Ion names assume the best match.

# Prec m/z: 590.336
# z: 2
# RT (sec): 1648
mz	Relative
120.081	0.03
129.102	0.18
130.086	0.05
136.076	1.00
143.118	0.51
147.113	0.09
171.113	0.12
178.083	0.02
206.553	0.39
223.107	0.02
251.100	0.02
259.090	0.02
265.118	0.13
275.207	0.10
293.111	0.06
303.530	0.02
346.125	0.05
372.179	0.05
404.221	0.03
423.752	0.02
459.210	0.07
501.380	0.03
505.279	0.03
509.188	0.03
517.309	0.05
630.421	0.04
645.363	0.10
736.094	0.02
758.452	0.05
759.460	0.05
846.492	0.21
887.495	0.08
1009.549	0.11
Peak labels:
mz,ion
129.102,y_1-H2O
130.086,y_1-NH3
136.076,Y immonium
143.118,a_2
147.113,y_1
171.113,b_2
223.107,int YS-CO
251.100,int YS
259.090,int EE
275.207,y_2
346.125,int SEE
423.752,y_7++
459.210,int SEEL
501.380,y_4
505.279,y_8++
509.188,int YSEE
630.421,y_5
759.460,y_6
846.492,y_7
1009.549,y_8
Putative peptide: GLYSEELLKK (prob. 99%)
PTMs: none
Chemical formula: C54H90N12O17
Cleavages seen: 7 of 9
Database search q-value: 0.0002
Protein: Vitamin B12-dependent ribonucleoside-diphosphate reductase (rnr, E7FHX6)
Taxon: Pyrococcus furiosus
Observed mass: 1178.657 Da
Residues the ladder does not order: G1-L2

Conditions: Source organism: Pyrococcus furiosus. Protease used: trypsin. The mass spectrometer was Q Exactive HF.